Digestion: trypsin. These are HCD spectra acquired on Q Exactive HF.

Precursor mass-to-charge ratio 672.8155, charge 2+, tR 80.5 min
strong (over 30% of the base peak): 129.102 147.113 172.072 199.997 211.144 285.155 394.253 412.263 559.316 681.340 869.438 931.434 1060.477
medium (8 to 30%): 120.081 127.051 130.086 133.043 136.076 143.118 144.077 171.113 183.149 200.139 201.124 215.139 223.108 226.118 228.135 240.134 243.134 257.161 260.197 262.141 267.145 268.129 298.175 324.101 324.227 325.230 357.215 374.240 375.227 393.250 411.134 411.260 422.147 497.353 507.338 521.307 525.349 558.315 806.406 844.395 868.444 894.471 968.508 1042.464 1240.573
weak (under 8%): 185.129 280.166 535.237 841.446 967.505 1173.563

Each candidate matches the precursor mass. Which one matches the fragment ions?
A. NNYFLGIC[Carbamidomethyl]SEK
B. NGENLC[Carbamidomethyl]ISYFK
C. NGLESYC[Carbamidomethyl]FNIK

C
How many b and y ions match? 2 for A, 3 for B and 11 for C.

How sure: confident
Labelled peaks:
  120.08 imm F
  129.10 y1-H2O
  130.09 y1-NH3
  133.04 imm C(cam)
  136.08 imm Y
  143.12 int. GL-CO
  144.08 a2
  147.11 y1
  171.11 int. GL
  172.07 b2
  200.14 int. NI-CO
  215.14 int. LE-CO
  228.14 int. NI
  243.13 int. LE
  257.16 a3
  260.20 y2
  267.15 b3-H2O
  268.13 b3-NH3
  285.16 b3
  324.10 int. YC[Carbamidomethyl]
  357.22 y3-NH3
  374.24 y3
  411.13 int. SYC[Carbamidomethyl]
  422.15 int. C[Carbamidomethyl]FN
  521.31 y4
  535.24 int. C[Carbamidomethyl]FNI
  681.34 y5
  844.40 y6
  931.43 y7
  1042.46 y8-H2O
  1060.48 y8
  1173.56 y9